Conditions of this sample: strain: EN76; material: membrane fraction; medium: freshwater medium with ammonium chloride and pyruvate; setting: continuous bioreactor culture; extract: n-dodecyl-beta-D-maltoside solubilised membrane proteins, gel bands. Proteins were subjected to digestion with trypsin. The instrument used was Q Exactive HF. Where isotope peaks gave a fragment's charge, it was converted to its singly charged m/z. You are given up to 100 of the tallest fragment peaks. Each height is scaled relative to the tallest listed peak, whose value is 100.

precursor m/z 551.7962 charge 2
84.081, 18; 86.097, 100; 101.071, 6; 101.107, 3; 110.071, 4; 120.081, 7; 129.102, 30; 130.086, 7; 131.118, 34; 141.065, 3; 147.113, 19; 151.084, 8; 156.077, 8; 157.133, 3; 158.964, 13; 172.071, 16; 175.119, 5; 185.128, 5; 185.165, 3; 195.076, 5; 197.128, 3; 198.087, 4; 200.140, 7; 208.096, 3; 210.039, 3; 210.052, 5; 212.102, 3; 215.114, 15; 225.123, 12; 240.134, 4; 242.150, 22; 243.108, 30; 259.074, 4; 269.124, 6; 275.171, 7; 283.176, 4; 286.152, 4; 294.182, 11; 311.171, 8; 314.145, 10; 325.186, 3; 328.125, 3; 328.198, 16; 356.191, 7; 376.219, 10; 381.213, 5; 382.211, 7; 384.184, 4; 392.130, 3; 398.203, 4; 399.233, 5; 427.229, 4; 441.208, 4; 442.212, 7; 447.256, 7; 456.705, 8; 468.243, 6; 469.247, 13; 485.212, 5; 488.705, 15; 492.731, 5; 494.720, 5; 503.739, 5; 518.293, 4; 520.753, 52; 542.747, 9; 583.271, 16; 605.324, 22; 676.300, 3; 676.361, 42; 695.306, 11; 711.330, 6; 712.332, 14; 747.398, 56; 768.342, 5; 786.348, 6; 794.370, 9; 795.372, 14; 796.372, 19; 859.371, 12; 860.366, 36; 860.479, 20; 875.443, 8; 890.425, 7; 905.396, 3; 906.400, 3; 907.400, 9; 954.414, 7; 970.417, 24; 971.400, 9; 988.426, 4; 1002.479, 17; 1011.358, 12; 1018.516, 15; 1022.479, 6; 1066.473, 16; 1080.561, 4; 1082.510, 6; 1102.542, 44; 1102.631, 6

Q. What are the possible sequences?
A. {"GGGALAASAATGAK": 0.99}

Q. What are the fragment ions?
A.
mz,ion
147.113,y1
275.171,y3
376.219,y4
447.256,y5
518.293,y6
605.324,y7
676.361,y8
747.398,y9
860.479,y10
172.071,b3
243.108,b4
356.191,b5
427.229,b6
129.102,y1-H2O
130.086,y1-NH3
200.140,y2-H2O
215.114,a4
328.198,a5
399.233,a6
242.150,int(GAL)
84.081,imm. K-NH3
86.097,imm. L/I
101.107,imm. K

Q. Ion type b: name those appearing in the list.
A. b3, b4, b5 and b6.